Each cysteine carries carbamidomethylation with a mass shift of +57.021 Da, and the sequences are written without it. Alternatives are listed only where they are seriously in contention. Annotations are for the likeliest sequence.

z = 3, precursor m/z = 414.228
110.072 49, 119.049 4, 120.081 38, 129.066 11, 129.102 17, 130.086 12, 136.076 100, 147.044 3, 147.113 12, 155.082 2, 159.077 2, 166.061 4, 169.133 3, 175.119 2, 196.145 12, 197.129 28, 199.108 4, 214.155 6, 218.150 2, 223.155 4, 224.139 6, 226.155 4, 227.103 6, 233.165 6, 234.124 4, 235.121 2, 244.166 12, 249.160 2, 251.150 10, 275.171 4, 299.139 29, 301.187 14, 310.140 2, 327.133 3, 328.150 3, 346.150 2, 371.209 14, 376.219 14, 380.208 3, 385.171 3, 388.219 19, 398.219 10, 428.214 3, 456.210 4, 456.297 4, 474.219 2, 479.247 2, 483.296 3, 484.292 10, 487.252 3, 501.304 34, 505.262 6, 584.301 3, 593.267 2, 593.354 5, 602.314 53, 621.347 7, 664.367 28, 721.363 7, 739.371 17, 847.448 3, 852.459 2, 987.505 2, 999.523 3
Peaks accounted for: 147.113 y1 +K, 218.150 y2 +A, 275.171 y3 +G, 376.219 y4 +T, 505.262 y5 +E, 602.314 y6 +P, 739.371 y7 +H, 852.459 y8 +L, 999.523 y9 +F, 129.102 y1-H2O, 130.086 y1-NH3, 487.252 y5-H2O, 584.301 y6-H2O, 721.363 y7-H2O, 224.139 b2-H2O, 371.209 b3-H2O, 484.292 b4-H2O, 621.347 b5-H2O, 847.448 b7-H2O, 214.155 a2, 310.140 int(PET-H2O), 328.150 int(PET), 385.171 int(PETG), 398.219 int(FLH), 456.210 int(PETGA), 110.072 immonium H, 120.081 immonium F
Call: QIFLHPETGAK [99%]
PTMs: none | Monoisotopic mass: 1239.6612 Da | Intensity explained: 45% | Bonds covered: 9 of 10 | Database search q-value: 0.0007 | Measured neutral mass: 1239.662 Da | Stretches of unproven order: Q1-I2

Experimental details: Organisms in this study: Spodoptera frugiperda and Trichoplusia ni. The sample was digested using trypsin. The software merged each recognised isotope cluster into one peak at charge 1.